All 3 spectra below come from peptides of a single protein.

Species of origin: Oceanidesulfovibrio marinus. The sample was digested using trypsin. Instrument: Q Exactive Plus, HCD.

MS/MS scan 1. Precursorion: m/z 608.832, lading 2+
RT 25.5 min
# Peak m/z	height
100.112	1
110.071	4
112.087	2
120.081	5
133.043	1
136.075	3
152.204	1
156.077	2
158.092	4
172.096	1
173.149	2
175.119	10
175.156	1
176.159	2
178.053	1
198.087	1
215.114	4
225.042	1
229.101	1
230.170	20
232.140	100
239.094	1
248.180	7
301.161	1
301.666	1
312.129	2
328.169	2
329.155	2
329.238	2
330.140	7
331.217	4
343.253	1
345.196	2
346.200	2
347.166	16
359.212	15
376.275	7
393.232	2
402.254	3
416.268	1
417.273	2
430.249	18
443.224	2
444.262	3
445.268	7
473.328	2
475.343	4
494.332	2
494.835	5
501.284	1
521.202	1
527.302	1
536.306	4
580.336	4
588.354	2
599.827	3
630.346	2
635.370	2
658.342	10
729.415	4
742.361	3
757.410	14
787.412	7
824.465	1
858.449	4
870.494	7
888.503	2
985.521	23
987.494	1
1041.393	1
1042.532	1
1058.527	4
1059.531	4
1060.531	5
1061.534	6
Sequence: (tmt)-EAPMVIN(deam)GR - confident
Peak labels: 112.087: imm R-NH3, 158.092: y1-NH3, 175.119: y1, 215.114: y2-NH3, 229.101: internal-PM, 230.170: cleaved tag, 232.140: y2, 328.169: internal-PMV, 329.155: y3-H2O, 330.140: y3-NH3, 331.217: a1, 347.166: y3, 359.212: b1, 402.254: a2, 430.249: b2, 443.224: y4-NH3, 527.302: b3, 599.827: precursor-H2O^2, 630.346: a4, 658.342: b4, 729.415: a5, 757.410: b5, 787.412: y7, 858.449: y8, 870.494: b6, 985.521: b7

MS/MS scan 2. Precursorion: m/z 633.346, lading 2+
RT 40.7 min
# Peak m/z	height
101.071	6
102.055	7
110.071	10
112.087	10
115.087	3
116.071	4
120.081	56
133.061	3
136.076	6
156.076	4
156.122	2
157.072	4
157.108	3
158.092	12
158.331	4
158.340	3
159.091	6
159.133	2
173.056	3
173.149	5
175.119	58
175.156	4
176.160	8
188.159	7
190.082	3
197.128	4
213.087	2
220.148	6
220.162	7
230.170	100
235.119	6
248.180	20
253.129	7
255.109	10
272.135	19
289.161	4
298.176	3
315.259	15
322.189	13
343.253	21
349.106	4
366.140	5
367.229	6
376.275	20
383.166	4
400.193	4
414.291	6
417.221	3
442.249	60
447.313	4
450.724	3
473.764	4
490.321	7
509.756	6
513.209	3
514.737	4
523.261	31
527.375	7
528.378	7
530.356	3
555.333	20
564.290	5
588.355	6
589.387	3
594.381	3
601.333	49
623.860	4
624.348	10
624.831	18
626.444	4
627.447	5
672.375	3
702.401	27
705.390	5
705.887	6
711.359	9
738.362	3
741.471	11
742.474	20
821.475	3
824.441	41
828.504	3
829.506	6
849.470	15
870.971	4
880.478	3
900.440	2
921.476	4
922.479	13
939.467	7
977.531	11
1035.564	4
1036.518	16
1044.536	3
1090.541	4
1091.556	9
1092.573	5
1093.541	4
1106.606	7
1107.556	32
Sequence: (tmt)-PDIFFQNR - confident
Peak labels: 101.071: imm Q, 112.087: imm R-NH3, 120.081: imm F, 157.108: y1-H2O, 158.092: y1-NH3, 175.119: y1, 230.170: cleaved tag, 272.135: y2-NH3, 289.161: y2, 400.193: y3-NH3, 417.221: y3, 442.249: b2, 555.333: b3, 564.290: y4, 624.831: precursor-NH3^2, 702.401: b4, 711.359: y5, 821.475: a5, 824.441: y6, 849.470: b5, 939.467: y7, 977.531: b6

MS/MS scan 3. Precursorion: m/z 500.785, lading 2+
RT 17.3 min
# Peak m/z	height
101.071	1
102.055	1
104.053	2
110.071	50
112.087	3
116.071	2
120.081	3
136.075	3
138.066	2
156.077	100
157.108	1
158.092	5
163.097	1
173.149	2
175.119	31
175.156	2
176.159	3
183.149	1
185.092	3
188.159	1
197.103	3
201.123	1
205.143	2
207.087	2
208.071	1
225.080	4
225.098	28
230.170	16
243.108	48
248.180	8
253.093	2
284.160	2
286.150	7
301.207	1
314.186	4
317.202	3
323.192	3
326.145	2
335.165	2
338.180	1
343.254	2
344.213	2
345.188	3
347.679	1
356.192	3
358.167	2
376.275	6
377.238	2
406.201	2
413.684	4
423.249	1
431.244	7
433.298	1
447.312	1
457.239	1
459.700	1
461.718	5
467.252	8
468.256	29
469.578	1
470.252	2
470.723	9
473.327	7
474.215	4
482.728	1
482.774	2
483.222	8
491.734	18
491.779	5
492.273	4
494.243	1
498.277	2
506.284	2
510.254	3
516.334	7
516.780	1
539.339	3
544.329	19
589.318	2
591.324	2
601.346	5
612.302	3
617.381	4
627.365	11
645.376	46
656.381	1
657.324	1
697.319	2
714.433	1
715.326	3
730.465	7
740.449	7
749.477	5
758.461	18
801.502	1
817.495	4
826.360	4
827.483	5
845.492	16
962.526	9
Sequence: (tmt)-SGGITISH - confident
Peak labels: 110.071: imm H, 138.066: y1-H2O, 156.077: y1, 201.123: internal-IS, 225.098: y2-H2O, 230.170: cleaved tag, 243.108: y2, 317.202: b1, 338.180: y3-H2O, 356.192: y3, 431.244: b3, 457.239: y4, 491.779: precursor-H2O^2, 492.273: precursor-NH3^2, 516.334: a4, 544.329: b4, 617.381: a5, 627.365: b5-H2O, 645.376: b5, 730.465: a6, 740.449: b6-H2O, 758.461: b6, 817.495: a7, 827.483: b7-H2O, 845.492: b7

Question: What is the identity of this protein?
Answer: Pyruvate:ferredoxin oxidoreductase (nifJ, A0ABX6NC80).

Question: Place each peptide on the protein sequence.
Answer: PDIFFQNR (222-229), EAPMVINGR (353-361), SGGITISH (458-465).

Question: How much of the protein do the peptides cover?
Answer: covered=25; length=1219 residues; coverage=2%